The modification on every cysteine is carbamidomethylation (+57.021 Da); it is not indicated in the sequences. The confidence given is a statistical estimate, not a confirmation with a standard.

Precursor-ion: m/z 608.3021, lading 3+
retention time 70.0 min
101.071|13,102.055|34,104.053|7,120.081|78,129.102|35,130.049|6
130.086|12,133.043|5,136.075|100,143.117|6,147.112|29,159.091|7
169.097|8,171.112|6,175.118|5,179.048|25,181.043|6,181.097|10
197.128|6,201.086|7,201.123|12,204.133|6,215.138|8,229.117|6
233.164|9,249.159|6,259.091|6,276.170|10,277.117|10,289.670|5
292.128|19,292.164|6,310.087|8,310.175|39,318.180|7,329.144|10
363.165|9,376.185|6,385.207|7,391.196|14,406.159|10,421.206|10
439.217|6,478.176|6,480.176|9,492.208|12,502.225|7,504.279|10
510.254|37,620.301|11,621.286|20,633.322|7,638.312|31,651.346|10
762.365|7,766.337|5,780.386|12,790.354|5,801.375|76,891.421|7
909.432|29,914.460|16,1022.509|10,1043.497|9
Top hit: FKDIFEEIYQAEYK [high, 99%]
Mods: none
Calculated mass: 1821.8825 Da
Error: +1.1 ppm
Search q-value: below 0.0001
Protein match: Isocitrate dehydrogenase [NADP] (LOC116307767, A0A6P8J1Y7)
Location: 222-235
Observed mass: 1821.884 Da
Stretches of unproven order: F1-K2
Annotated peaks:
101.071|13 "imm(Q)",102.055|34 "imm(E)",104.053|7 "?",120.081|78 "imm(F)",129.102|35 "y1-H2O",130.049|6 "?"
130.086|12 "y1-NH3",133.043|5 "?",136.075|100 "imm(Y)",143.117|6 "?",147.112|29 "y1",159.091|7 "?"
169.097|8 "?",171.112|6 "?",175.118|5 "?",179.048|25 "?",181.043|6 "?",181.097|10 "?"
197.128|6 "?",201.086|7 "int(AE)",201.123|12 "int(DI-CO)",204.133|6 "?",215.138|8 "?",229.117|6 "int(DI)"
233.164|9 "?",249.159|6 "?",259.091|6 "int(EE)",276.170|10 "b2",277.117|10 "int(FE)",289.670|5 "?"
292.128|19 "int(YQ)",292.164|6 "y2-H2O",310.087|8 "?",310.175|39 "y2",318.180|7 "?",329.144|10 "int(QAE)"
363.165|9 "int(YQA)",376.185|6 "int(DIF)",385.207|7 "?",391.196|14 "b3",406.159|10 "int(FEE)",421.206|10 "y3-H2O"
439.217|6 "y3",478.176|6 "?",480.176|9 "?",492.208|12 "int(YQAE)",502.225|7 "?",504.279|10 "b4"
510.254|37 "y4",620.301|11 "y5-H2O",621.286|20 "y5-NH3",633.322|7 "?",638.312|31 "y5",651.346|10 "b5"
762.365|7 "?",766.337|5 "?",780.386|12 "b6",790.354|5 "?",801.375|76 "y6",891.421|7 "b7-H2O"
909.432|29 "b7",914.460|16 "y7",1022.509|10 "b8",1043.497|9 "y8"

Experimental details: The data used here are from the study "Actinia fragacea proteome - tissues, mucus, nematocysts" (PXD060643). The sample material stems from Actinia fragacea. Conditions of this sample: material: nematocysts; extract: SDT buffer protein extract, trypsin digest. Proteins were digested with trypsin. Run on Q Exactive HF.